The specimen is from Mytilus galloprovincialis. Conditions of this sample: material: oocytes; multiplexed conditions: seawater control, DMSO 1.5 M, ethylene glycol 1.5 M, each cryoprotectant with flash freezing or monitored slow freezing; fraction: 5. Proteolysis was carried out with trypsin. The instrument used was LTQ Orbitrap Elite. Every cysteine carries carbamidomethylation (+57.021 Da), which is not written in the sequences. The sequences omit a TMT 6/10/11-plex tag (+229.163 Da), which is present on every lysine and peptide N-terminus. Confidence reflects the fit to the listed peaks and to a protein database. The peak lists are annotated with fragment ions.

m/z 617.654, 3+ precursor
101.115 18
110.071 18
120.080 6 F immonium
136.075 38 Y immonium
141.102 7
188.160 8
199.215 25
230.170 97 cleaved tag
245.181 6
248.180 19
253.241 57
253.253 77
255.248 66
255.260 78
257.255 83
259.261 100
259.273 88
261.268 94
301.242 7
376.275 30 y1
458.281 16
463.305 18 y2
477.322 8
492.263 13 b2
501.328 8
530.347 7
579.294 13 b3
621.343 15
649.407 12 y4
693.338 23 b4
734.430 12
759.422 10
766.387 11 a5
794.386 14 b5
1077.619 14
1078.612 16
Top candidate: FDSNTYSSASVSK
Confidence in the match: highly likely, 90%
Modified residues: only the fixed ones | Calculated monoisotopic mass: 1849.9464 Da | Explained intensity: 24% | Backbone bonds with an ion: 7 of 12 | Neutral mass: 1849.940 Da